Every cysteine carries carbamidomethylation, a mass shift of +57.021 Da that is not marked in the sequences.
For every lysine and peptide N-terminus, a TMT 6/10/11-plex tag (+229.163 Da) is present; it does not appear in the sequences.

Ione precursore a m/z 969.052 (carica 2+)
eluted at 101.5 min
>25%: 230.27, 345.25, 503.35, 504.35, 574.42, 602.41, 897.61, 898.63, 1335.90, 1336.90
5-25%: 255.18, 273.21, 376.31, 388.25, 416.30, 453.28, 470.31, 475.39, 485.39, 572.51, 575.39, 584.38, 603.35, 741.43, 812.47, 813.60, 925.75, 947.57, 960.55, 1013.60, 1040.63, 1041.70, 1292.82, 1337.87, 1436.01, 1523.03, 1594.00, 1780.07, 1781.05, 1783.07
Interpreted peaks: 470.31 [y4]; 897.61 [y8]; 1335.90 [y12]; 345.25 [b1]; 416.30 [b2]; 503.35 [b3]; 602.41 [b4]; 812.47 [b6]; 925.75 [b7]; 1040.63 [b8]; 255.18 [y2-NH3]; 453.28 [y4-NH3]; 485.39 [b3-H2O]; 584.38 [b4-H2O]; 1336.90 [b11-H2O]; 388.25 [a2]; 475.39 [a3]; 574.42 [a4]; 504.35 [b3+i]; 603.35 [b4+i]; 1041.70 [b8+i]; 1337.87 [b11-H2O+i]
Best match: DASVPLIDVTNLPTPR
Probability: 0.99
Alternative assignments: none found
Elemental formula: C83[13C]4H146N21[15N]O27 | Theoretical neutral mass: 1936.0832 Da | Bond coverage: 8 of 15 | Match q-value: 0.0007 | Protein: Exocyst complex component 4 (EXOC4, Q96A65) | Organism: Homo sapiens | Measured neutral mass: 1936.089 Da | Stretches of unproven order: P5-L6, V9-L12, P13-R16

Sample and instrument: The origin of the sample is Homo sapiens. Peptides were produced with trypsin as the protease. Fragmentation was carried out by HCD, with Orbitrap Fusion as the instrument. MS2 resolution: low (0.5 m/z tolerance).